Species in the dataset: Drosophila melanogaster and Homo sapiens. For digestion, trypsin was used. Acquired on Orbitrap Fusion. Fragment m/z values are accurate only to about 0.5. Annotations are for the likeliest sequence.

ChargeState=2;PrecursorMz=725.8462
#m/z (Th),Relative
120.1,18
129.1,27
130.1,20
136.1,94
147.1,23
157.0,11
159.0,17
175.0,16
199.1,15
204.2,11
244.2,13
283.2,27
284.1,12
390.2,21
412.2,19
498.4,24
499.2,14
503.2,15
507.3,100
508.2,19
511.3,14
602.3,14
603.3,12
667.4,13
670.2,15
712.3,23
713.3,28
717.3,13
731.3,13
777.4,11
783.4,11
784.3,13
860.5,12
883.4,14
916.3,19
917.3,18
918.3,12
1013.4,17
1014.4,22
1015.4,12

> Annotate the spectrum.
- y1, 147.1
- y3, 390.2
- y4, 503.2
- y5, 602.3
- y6, 731.3
- y8, 916.3
- y9, 1013.4
- y9(2+), 507.3
- y11(2+), 670.2
- y1-18, 129.1
- y6-18, 713.3
- imm(Y), 136.1

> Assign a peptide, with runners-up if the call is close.
- (pyro)-QYYPGQEVINEK | confident, 99%

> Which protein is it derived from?
Uncharacterized protein, isoform B (Dmel\CG10600, B7YZX6, Drosophila melanogaster), residues 884 to 895.

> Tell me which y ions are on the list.
y1, y3, y4, y5, y6, y8, y9 and y11.